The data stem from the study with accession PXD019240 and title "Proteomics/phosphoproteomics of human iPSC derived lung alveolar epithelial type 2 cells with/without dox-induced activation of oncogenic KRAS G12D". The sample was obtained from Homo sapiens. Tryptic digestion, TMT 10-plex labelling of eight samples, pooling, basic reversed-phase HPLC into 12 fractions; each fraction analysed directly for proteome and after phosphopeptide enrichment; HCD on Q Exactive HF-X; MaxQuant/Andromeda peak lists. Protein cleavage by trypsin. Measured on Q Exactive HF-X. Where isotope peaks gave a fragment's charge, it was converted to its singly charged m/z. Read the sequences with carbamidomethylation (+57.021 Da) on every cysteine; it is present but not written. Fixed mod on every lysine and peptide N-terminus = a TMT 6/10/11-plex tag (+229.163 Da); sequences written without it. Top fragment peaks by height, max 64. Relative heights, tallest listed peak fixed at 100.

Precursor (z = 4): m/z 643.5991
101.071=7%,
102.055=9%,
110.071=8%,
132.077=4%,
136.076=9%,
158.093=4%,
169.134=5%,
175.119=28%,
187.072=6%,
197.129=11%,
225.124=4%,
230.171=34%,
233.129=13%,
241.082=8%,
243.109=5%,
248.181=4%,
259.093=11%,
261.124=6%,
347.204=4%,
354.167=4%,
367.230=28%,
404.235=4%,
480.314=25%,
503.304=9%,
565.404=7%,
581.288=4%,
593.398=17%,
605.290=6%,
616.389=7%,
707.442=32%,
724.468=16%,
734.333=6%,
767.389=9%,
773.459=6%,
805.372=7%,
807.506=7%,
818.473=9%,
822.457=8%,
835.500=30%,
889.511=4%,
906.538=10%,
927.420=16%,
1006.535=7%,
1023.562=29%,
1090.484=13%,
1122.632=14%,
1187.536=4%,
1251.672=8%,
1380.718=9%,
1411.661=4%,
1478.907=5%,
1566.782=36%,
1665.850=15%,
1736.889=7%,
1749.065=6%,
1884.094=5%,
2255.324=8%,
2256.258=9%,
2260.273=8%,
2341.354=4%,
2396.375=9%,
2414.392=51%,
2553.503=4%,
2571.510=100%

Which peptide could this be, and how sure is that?
HLLNQAVGEEEVPKCSFR
Posterior probability: 99%

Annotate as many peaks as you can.
Imm-Q: 101.071
Imm-E: 102.055
Imm-H: 110.071
y1-NH3: 158.093
int(VP-CO): 169.134
y1: 175.119
int(GE): 187.072
int(VP): 197.129
tag ion: 230.171
int(EE-H2O): 241.082
int(NQ): 243.109
int(EE): 259.093
b1: 367.230
b2: 480.314
b7²⁺: 503.304
a3: 565.404
b3: 593.398
b4: 707.442
a5: 807.506
b5-NH3: 818.473
b5: 835.500
b6-NH3: 889.511
b6: 906.538
y6-NH3: 1006.535
y6: 1023.562
y7: 1122.632
y8: 1251.672
y9: 1380.718
y11: 1566.782
y12: 1665.850
y13: 1736.889

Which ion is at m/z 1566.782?
It is y11 at m/z 1566.782: the last 11 residues (GEEEVPKCSFR), charge 1+.

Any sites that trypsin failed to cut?
1 in total, after K14.